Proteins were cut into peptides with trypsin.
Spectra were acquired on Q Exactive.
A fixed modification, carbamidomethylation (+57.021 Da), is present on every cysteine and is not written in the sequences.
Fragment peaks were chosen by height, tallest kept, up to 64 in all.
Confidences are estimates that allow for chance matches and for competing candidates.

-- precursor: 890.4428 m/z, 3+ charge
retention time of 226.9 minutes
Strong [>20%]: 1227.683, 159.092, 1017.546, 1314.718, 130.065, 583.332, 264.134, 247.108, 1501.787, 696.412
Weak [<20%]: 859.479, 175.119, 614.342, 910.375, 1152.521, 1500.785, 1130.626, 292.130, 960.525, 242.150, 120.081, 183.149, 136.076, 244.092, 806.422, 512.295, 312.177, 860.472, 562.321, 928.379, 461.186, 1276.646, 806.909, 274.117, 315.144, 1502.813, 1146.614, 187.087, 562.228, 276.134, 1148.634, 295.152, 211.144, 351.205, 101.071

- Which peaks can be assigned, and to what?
  175.12 [y1 +R] | 312.18 [y2 +H] | 512.30 [y4 +TV] | 583.33 [y5 +A] | 696.41 [y6 +L] | 859.48 [y7 +Y] | 960.53 [y8 +T] | 1017.55 [y9 +G] | 1130.63 [y10 +L] | 1227.68 [y11 +P] | 614.34 [y11^2] | 1314.72 [y12 +S] | 1500.79 [y13 +W] | 292.13 [b2 +QY] | 928.38 [b7] | 295.15 [y2-NH3] | 806.42 [y14-NH3^2] | 274.12 [b2-H2O] | 461.19 [b3-NH3] | 562.23 [b4-NH3] | 910.38 [b7-H2O] | 101.07 [a1] | 264.13 [a2] | 183.15 [PL-CO internal] | 211.14 [PL internal] | 242.15 [IQ internal] | 315.14 [QW internal] | 120.08 [imm F] | 136.08 [imm Y] | 159.09 [imm W] | 1501.79 [y13 13C]

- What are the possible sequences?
  QYWTDSFIQWSPLGTYLATVHR - 0.99

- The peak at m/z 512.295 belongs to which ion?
  m/z 512.295 is y4: the last 4 residues (TVHR), charge 1+.

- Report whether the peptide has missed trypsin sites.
  None were missed.